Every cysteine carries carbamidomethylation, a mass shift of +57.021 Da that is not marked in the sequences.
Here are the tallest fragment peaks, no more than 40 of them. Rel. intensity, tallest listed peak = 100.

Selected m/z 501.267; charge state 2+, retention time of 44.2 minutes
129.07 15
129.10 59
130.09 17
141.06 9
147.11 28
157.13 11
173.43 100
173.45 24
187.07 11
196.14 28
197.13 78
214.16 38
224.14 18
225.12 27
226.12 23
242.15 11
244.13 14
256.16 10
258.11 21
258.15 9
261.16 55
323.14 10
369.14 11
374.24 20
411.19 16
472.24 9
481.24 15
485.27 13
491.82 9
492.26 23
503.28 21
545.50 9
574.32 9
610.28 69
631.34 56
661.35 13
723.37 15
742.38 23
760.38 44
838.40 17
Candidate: QLEGAEINK - 99%
Molecular formula: C42H72N12O16 | Theoretical neutral mass: 1000.5189 Da | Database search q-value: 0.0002 | Protein: Kinesin-like protein KIF2B (Kif2b, Q8C0N1) | Organism: Mus musculus | Measured neutral mass: 1000.519 Da
Labelled peaks: 610.28 b6-H2O, 129.10 y1-H2O, 631.34 y6, 261.16 y2, 760.38 y7, 214.16 a2, 147.11 y1, 225.12 b2-NH3, 492.26 precursor-H2O^2+, 742.38 y7-H2O, 503.28 y4, 258.11 internal EGA, 374.24 y3, 224.14 b2-H2O, 838.40 b8-NH3, 130.09 y1-NH3, 411.19 b4-NH3, 129.07 internal GA, 481.24 b5-H2O, 723.37 b7-H2O, 244.13 y2-NH3, 485.27 y4-H2O, 187.07 internal EG, 242.15 b2, 574.32 y5

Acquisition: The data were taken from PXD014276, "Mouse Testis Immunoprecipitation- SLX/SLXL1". The sample material stems from Mus musculus. Sample details: material: testis lysate; treatment: SLX/SLXL1 antibody immunoprecipitation. enzyme=trypsin. The peptide ions were fragmented by HCD.